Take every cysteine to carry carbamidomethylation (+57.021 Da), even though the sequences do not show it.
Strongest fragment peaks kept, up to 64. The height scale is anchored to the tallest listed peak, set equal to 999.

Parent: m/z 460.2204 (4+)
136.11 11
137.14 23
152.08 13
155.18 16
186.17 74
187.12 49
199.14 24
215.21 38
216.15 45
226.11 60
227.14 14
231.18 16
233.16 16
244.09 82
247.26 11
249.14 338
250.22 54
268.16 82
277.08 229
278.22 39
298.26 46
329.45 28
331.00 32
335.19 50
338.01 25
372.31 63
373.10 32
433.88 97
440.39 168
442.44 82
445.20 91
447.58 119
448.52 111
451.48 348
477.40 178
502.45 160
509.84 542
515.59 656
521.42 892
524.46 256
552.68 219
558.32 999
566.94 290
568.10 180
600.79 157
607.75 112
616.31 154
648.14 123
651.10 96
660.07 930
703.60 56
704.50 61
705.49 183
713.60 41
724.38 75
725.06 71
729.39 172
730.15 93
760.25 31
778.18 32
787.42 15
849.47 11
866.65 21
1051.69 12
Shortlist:
  FENESVEHFANHEIK[+8.0142] [50%]
  FENESVEHFANHELK[+8.0142] [50%]
Mass alone cannot separate the I and L versions.
Neutral mass: 1836.852 Da
Peak labels, assuming the first: 660.07 = y_11^2; 521.42 = y_13^3; 249.14 = a_2; 566.94 = y_9^2; 524.46 = b_13^3; 277.08 = b_2; 440.39 = y_11^3; 502.45 = y_8^2; 616.31 = y_10^2; 648.14 = y_5; 433.88 = y_7^2; 268.16 = y_2; 724.38 = y_12^2; 199.14 = y_3^2; 137.14 = y_1-H2O; 866.65 = y_7

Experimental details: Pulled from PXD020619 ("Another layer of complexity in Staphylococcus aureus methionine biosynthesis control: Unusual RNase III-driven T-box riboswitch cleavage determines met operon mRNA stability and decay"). Sample source (organism): Staphylococcus aureus subsp. aureus str. Newman. Experimental condition: strain: Newman; material: cells; medium: chemically defined medium without methionine; treatment: methionine addition after methionine deprivation; dose: 10 mM methionine. Protease: trypsin. Fragments were measured at unit resolution, so match them within 0.5 m/z.